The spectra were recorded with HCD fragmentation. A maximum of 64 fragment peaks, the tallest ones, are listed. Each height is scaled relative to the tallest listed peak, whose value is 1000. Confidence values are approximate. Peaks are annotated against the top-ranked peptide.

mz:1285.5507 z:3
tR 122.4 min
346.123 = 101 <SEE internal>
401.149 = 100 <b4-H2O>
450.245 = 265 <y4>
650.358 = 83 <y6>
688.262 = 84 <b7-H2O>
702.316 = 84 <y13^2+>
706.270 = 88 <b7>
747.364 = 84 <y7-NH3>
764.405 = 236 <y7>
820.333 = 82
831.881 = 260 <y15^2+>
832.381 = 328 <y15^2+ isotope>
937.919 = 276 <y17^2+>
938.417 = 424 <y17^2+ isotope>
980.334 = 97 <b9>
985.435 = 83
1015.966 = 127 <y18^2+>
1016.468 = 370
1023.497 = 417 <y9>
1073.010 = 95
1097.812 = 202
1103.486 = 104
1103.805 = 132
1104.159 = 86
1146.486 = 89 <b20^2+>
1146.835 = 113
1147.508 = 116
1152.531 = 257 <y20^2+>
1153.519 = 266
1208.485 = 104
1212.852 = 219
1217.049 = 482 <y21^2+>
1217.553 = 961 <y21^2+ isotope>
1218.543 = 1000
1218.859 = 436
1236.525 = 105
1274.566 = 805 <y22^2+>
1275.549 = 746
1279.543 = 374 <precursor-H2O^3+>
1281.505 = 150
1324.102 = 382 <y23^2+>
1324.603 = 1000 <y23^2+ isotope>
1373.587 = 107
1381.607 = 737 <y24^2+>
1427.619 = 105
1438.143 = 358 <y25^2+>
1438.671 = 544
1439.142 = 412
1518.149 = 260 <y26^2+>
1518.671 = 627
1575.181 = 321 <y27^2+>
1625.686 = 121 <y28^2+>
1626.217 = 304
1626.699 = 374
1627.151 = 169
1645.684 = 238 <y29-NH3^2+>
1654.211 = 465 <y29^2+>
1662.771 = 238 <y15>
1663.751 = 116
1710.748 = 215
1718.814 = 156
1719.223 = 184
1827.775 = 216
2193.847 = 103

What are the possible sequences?
  MASEEGTNC(+57.02)IDVDEC(+57.02)LRPDVC(+57.02)GEGHC(+57.02)VNTVGAFR | near certain, 99%

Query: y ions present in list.
y4, y6, y7, y9, y13, y15, y17, y18, y20, y21, y22, y23, y24, y25, y26, y27, y28 and y29.